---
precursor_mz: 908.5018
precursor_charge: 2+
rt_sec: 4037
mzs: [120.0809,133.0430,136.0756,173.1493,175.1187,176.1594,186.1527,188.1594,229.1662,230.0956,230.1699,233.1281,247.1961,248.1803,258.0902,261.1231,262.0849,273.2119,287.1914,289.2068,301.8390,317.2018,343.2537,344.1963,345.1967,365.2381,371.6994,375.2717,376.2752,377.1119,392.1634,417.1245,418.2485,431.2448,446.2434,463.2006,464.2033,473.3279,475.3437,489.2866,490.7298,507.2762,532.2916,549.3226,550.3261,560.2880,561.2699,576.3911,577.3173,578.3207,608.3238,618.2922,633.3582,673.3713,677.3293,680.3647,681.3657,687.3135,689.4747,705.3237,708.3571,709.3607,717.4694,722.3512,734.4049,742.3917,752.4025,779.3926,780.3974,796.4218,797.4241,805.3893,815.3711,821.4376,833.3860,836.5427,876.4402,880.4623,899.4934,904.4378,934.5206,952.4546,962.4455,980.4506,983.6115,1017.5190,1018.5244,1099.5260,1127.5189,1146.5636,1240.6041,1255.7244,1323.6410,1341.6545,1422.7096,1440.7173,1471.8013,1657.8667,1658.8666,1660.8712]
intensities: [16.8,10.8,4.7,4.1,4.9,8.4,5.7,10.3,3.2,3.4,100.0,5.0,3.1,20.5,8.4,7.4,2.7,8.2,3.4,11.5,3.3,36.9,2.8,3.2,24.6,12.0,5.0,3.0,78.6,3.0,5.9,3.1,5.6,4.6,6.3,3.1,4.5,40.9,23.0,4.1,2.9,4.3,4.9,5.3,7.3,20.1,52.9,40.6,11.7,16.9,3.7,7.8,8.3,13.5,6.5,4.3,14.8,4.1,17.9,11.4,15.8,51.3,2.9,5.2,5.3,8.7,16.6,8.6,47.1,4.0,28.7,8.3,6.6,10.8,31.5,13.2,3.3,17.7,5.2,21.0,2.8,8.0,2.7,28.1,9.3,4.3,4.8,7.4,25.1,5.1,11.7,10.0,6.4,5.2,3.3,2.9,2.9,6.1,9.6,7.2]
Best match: (+229.16)-DTN(+0.98)GSQFFITVK(+229.16) (almost certain, 99%)
PTMs: a TMT 6/10/11-plex tag on the N-terminus, deamidation on N3 and a TMT 6/10/11-plex tag on K12
Chemical formula: C77[13C]8H132N16[15N]2O25
Monoisotopic mass: 1814.9820 Da
Precursor error: +3.9 ppm
Share of listed intensity explained: 50%
Bonds covered: 11 of 11
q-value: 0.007
Observed mass: 1814.989 Da
Peak labels:
- y1, 376.2752
- y2, 475.3437
- y3, 576.3911
- y4, 689.4747
- y5, 836.5427
- y6, 983.6115
- y9, 1255.7244
- y11, 1471.8013
- b1, 345.1967
- b2, 446.2434
- b3, 561.2699
- b4, 618.2922
- b5, 705.3237
- b6, 833.3860
- b7, 980.4506
- b8, 1127.5189
- b9, 1240.6041
- b10, 1341.6545
- b11, 1440.7173
- b5-H2O, 687.3135
- b6-H2O, 815.3711
- b7-H2O, 962.4455
- b10-H2O, 1323.6410
- b11-H2O, 1422.7096
- a1, 317.2018
- a2, 418.2485
- a5, 677.3293
- a6, 805.3893
- a7, 952.4546
- a8, 1099.5260
- precursor-H2O++, 899.4934
- imm(F), 120.0809
- intact tag, 230.1699

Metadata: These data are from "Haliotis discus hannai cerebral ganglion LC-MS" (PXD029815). Sampled organism(s): Haliotis discus hannai. The study asks why abalone movement behaviour differs between day and night. Cerebral ganglia of Haliotis discus hannai were collected at midnight (group D) and noon (group L) and compared by TMT quantitative proteomics; the labelled peptide mix was fractionated into 10 fractions, each run once. Conditions of this sample: run type: fraction series; material: cerebral ganglion; time of day: 00:00 (group D) and 12:00 (group L) mixed in TMT set. enzyme=trypsin. These are HCD spectra acquired on LTQ FT.